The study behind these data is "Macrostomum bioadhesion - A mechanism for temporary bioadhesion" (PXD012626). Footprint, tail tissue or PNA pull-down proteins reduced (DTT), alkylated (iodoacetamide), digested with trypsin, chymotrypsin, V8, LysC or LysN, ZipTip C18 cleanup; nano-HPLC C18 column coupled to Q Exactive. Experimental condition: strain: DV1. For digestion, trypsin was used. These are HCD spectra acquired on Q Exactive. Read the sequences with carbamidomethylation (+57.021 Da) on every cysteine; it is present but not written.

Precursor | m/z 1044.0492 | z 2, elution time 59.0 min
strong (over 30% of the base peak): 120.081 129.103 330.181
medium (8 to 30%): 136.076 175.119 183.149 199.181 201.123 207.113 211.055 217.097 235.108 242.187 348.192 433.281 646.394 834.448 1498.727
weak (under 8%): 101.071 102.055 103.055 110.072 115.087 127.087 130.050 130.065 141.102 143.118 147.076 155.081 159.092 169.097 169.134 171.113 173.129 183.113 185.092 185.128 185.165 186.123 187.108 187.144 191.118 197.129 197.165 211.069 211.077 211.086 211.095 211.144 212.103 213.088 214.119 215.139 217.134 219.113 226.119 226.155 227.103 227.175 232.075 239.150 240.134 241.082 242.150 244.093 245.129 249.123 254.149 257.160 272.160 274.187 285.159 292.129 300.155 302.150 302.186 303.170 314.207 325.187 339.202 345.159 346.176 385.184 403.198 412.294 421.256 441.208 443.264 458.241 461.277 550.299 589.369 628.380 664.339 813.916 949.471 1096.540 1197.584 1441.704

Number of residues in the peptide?
The peptide has 18 residues.

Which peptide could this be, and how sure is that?
  FSLLKGPFTFDGINEFVR - 0.99

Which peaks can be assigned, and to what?
330.18 b3-H2O
120.08 imm. F
242.19 int. LK
834.45 y7
235.11 b2
348.19 b3
175.12 y1
217.10 b2-H2O
646.39 b6
433.28 a4
207.11 a2
1498.73 y13
199.18 int. LL-CO
201.12 int. SL
461.28 b4
813.92 y14^2
314.21 int. SLL
173.13 int. SL-CO
421.26 y3
628.38 b6-H2O
155.08 int. GP
1441.70 y12
127.09 int. GP-CO
217.13 int. PF-CO
949.47 y8
274.19 y2
245.13 int. PF
1096.54 y9
227.18 int. LL
143.12 int. GI-CO
403.20 int. GPFT
1197.58 y10
302.15 int. GPF
183.11 int. SL-H2O
244.09 int. NE
664.34 y5
257.16 y2-NH3
171.11 int. GI
186.12 int. KG
443.26 b4-H2O
550.30 y4
102.06 imm. E
589.37 b5
346.18 int. PFT
412.29 int. LLKG
249.12 int. FT

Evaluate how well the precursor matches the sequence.
Theoretical m/z 1044.0517; mass error -2.4 ppm.

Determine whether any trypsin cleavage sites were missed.
1 altogether: after K5.

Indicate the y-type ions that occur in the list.
y1, y2, y3, y4, y5, y7, y8, y9, y10, y12, y13 and y14.

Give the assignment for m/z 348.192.
The peak at m/z 348.192 is assigned to b3, which represents the first 3 residues (FSL), charge 1+.